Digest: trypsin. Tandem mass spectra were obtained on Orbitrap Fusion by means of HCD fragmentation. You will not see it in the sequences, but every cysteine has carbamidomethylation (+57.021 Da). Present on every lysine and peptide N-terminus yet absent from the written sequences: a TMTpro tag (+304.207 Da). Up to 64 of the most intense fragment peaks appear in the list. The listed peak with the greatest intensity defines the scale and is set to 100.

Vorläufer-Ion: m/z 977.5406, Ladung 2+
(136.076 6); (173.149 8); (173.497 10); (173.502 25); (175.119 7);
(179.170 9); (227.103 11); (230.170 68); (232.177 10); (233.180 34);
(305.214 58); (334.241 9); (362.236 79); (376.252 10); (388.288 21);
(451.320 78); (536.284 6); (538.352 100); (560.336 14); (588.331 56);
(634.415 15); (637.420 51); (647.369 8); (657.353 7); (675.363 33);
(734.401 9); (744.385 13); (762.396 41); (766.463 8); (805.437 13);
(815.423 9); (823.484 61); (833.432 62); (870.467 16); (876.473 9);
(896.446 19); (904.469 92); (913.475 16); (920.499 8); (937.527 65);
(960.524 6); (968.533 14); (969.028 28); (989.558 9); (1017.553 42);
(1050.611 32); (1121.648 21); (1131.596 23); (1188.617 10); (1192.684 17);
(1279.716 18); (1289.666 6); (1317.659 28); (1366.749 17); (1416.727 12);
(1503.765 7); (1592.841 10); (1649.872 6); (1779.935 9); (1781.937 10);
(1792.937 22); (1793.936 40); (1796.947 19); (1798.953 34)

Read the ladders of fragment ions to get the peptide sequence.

Neutral precursor mass: 1953.067 Da, from m/z 977.5406 at charge 2+.

y ladder from the C-terminus, baseline water + proton = 19.018:
y1 451.320: +432.302 = K(+304.21)
y2 538.352: +87.032 = S
y3 637.420: +99.068 = V
y4 766.463: +129.043 = E
y5 823.484: +57.021 = G
y6 937.527: +114.043 = N
y7 1050.611: +113.084 = L/I
y8 1121.648: +71.037 = A
y9 1192.684: +71.036 = A
y10 1279.716: +87.032 = S
y11 1366.749: +87.033 = S
y13 1592.841: +226.092 = a gap (could be E + P, in either order)
From the last y ion to the intact peptide (MH+): 361.23 = G with the terminal +304.21

For the b series, read from the N-terminus and start from a proton (1.007):
b1 362.236: +361.229 = G with the terminal +304.21
b3 588.331: +226.095 = a gap (could be E + P, in either order)
b4 675.363: +87.032 = S
b5 762.396: +87.033 = S
b6 833.432: +71.036 = A
b7 904.469: +71.037 = A
b8 1017.553: +113.084 = L/I
b9 1131.596: +114.043 = N
b10 1188.617: +57.021 = G
b11 1317.659: +129.042 = E
b12 1416.727: +99.068 = V
b13 1503.765: +87.038 = S
Last b ion to MH+ minus water: 432.30 = K(+304.21)

The steps fix G[226.095]SSAALNGEVSK, where a mass stands for residues that they leave open. Each L may be isoleucine.

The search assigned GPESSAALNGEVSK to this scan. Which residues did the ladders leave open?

226.095 = PE (calculated 226.095)
Its calculated mass is 1953.066 Da, and the precursor gives 1953.067.

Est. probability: 0.99
Peaks accounted for:
| m/z | ion |
|---|---|
| 451.320 | y1 |
| 538.352 | y2 |
| 637.420 | y3 |
| 766.463 | y4 |
| 823.484 | y5 |
| 937.527 | y6 |
| 1050.611 | y7 |
| 1121.648 | y8 |
| 1192.684 | y9 |
| 1279.716 | y10 |
| 1366.749 | y11 |
| 1592.841 | y13 |
| 362.236 | b1 |
| 588.331 | b3 |
| 675.363 | b4 |
| 762.396 | b5 |
| 833.432 | b6 |
| 904.469 | b7 |
| 1017.553 | b8 |
| 1131.596 | b9 |
| 1188.617 | b10 |
| 1317.659 | b11 |
| 1416.727 | b12 |
| 1503.765 | b13 |
| 920.499 | y6-NH3 |
| 657.353 | b4-H2O |
| 744.385 | b5-H2O |
| 815.423 | b6-H2O |
| 334.241 | a1 |
| 560.336 | a3 |
| 647.369 | a4 |
| 734.401 | a5 |
| 805.437 | a6 |
| 876.473 | a7 |
| 989.558 | a8 |
| 1289.666 | a11 |
| 968.533 | p-H2O++ |
| 969.028 | p-NH3++ |
| 227.103 | int. PE |
| 305.214 | cleaved tag |